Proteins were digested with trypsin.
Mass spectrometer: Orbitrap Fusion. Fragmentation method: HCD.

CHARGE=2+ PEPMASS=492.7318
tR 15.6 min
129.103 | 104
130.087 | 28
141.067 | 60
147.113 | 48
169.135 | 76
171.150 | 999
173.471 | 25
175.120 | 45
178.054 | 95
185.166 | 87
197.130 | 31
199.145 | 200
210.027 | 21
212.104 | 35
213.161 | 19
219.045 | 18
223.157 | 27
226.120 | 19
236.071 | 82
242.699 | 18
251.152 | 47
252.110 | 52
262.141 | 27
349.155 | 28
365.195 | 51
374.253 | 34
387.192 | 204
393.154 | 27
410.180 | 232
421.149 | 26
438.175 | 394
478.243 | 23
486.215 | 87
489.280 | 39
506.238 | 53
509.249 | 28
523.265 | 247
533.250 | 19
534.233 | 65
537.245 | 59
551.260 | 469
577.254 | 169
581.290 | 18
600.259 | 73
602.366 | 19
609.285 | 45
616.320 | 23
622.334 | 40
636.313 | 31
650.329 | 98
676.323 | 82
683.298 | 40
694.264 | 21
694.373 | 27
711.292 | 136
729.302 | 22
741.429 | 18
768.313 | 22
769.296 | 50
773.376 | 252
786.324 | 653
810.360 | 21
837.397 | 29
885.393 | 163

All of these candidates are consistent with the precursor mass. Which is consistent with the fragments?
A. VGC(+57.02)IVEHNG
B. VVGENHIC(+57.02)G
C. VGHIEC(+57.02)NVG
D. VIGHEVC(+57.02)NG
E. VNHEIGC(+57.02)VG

VVGENHIC(+57.02)G, candidate B.

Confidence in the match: high
Labelled peaks:
171.15,a(2)
199.15,b(2)
223.16,int HI-28
236.07,y(2)
251.15,int HI
252.11,int NH
349.16,y(3)
365.20,int NHI
438.18,int GENH
486.22,y(4)
600.26,y(5)
636.31,b(6)
711.29,y(6)-18
729.30,y(6)
768.31,y(7)-18
769.30,y(7)-17
786.32,y(7)
885.39,y(8)